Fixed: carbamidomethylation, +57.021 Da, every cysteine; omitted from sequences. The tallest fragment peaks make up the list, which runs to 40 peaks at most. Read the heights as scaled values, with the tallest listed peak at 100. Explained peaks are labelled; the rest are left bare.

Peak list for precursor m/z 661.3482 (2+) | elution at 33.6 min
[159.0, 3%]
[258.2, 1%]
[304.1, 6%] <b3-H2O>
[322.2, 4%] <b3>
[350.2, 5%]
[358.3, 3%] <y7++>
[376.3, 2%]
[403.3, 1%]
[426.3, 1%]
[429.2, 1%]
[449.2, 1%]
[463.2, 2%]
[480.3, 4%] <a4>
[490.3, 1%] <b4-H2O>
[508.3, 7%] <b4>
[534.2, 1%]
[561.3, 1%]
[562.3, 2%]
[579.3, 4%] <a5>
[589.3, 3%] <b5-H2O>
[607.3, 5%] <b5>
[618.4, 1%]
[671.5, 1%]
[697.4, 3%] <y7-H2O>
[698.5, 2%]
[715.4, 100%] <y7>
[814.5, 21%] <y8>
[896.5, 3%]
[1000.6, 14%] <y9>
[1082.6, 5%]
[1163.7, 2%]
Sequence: GTYWVPTASALR, probability 90%
Formula: C61H92N16O17
Precursor mass error: -0.6 ppm
Cleavages seen: 3 of 11
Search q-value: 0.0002
Measured neutral mass: 1320.682 Da
Order not shown by the fragments: G1-Y3, P6-R12

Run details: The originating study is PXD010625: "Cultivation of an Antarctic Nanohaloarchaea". Sample conditions: run type: fraction series; organism: Candidatus Nanohaloarchaeum antarcticus with Halorubrum lacusprofundi (enrichment co-culture); material: cells (whole cell protein extract); extract: SDS-PAGE gel slice, in-gel trypsin digest; fraction: gel slice 95-175 kDa. The proteins were cleaved with trypsin. For these measurements the instrument was Orbitrap Fusion Lumos. The fragment scans are low resolution (about ±0.5 m/z).